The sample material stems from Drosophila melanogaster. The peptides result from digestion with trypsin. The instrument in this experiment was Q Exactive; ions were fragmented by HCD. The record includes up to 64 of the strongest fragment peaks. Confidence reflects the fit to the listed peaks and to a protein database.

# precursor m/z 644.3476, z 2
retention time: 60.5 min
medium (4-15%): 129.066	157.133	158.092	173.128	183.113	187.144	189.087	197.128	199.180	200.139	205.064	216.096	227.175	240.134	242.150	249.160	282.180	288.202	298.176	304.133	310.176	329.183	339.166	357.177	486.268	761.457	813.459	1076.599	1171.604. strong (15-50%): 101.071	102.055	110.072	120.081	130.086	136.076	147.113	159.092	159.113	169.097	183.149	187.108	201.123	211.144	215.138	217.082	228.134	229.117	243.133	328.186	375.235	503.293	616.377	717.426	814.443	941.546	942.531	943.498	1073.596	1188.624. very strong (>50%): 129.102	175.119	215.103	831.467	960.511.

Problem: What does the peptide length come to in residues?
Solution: 11 residues long.

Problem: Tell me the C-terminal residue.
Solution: Arginine [R].

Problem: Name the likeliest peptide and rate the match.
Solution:
1) VDLENTIQSLR (99%)

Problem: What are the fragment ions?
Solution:
y7+	831.467
y8+	960.511
y1+	175.119
b2+	215.103
y4+	503.293
y5+	616.377
SL internal	201.123
y6+	717.426
a2+	187.108
y3+	375.235
TI internal	215.138
LE internal	243.133
y9+	1073.596
immonium Q	101.071
y7-NH3+	814.443
y10+	1188.624
DL internal	229.117
b3+	328.186
immonium E	102.055
TI-CO internal	187.144
NT internal	216.096
y10-NH3+	1171.604
b3-H2O+	310.176
TI-H2O internal	197.128
SL-H2O internal	183.113
y2+	288.202
SL-CO internal	173.128
IQ internal	242.150
LEN-H2O internal	339.166
y7-H2O+	813.459
LEN internal	357.177
y4-NH3+	486.268
y1-NH3+	158.092
NTI internal	329.183

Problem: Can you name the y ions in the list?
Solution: y1, y2, y3, y4, y5, y6, y7, y8, y9 and y10.

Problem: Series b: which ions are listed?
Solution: b2 and b3.

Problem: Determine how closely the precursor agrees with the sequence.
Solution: Calculated m/z: 644.3488; error: -1.8 ppm.

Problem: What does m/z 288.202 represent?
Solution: m/z 288.202 represents y2+, namely the last 2 residues (LR), charge 1+.